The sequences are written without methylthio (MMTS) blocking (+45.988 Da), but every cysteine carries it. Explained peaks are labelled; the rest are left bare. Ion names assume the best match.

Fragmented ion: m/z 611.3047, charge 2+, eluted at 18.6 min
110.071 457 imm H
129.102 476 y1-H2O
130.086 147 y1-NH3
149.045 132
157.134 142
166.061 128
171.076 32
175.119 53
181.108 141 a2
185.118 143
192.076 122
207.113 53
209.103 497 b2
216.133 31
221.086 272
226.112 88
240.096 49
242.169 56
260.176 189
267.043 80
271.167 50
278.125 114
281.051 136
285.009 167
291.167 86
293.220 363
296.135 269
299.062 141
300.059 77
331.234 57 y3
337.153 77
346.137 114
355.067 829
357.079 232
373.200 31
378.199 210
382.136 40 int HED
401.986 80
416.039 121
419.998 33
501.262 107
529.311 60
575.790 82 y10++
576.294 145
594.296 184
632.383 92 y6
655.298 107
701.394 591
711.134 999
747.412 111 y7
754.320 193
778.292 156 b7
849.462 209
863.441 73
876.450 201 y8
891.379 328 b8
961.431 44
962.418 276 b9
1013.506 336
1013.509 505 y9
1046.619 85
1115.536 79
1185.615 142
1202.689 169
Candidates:
1) AHHEDMGLALK (0.99)
Mods: none; Formula: C52H84N16O16S; Matched intensity: 30%; Bonds covered: 8 of 10; Source protein: Vitellogenin (EOD39_12989, A0A662YPP2); Order not shown by the fragments: M6-G7, L10-K11

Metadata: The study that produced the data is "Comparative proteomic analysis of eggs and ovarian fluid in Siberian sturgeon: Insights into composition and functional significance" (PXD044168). The sample was taken from Acipenser baerii. Digested with trypsin. The peptides were measured on Orbitrap Exploris 480.